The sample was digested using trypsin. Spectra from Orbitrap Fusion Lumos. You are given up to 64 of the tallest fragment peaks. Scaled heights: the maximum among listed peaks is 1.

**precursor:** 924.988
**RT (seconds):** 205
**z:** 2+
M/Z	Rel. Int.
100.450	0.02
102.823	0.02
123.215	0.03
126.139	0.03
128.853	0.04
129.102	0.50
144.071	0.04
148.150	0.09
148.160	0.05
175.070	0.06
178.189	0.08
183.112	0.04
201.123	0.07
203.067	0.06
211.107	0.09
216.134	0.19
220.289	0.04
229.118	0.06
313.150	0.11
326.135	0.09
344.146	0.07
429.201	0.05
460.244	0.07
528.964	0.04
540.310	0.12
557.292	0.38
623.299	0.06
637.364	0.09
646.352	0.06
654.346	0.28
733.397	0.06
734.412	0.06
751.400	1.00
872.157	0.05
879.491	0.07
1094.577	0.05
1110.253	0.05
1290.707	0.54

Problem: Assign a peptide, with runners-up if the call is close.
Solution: EVDSKPVSQKPPPPSEK
Est. probability: 99%

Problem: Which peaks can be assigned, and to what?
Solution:
460.244 y4+
557.292 y5+ +P
654.346 y6+ +P
751.400 y7+ +P
879.491 y8+ +K
1094.577 y10+ +SQ
1290.707 y12+ +PV
229.118 b2+ +EV
344.146 b3+ +D
129.102 y1-H2O+
211.107 b2-H2O+
326.135 b3-H2O+
201.123 a2+
175.070 int. DS-CO
203.067 int. DS
216.134 int. SK
540.310 int. PVSQK
637.364 int. PVSQKP

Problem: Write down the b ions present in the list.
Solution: b2 and b3.

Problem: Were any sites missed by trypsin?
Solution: No site was missed.

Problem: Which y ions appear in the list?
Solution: y4, y5, y6, y7, y8, y10 and y12.